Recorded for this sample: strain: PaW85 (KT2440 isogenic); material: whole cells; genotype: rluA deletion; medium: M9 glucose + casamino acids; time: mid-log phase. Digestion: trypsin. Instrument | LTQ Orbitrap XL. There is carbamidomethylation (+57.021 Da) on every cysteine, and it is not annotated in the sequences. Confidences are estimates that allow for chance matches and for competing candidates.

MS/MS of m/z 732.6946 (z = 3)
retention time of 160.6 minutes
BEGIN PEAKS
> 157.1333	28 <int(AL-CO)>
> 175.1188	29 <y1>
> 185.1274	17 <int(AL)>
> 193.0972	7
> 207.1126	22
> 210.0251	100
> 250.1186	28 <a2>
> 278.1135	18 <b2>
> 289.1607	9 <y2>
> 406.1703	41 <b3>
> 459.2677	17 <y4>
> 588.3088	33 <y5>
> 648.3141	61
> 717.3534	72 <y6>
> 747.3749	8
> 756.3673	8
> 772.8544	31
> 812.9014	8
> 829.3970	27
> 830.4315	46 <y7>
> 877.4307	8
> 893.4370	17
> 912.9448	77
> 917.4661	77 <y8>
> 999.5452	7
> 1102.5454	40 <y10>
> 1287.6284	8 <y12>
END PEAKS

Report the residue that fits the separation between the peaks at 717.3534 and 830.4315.
The gap comes to 113.0781. The residue that fits is leucine or isoleucine (L/I), residue mass 113.0841.

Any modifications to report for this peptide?
Negative.

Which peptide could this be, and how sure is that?
NYQVGYALGQGQSLEEAVNR
Assignment confidence: 99%

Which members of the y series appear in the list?
y1, y2, y4, y5, y6, y7, y8, y10 and y12.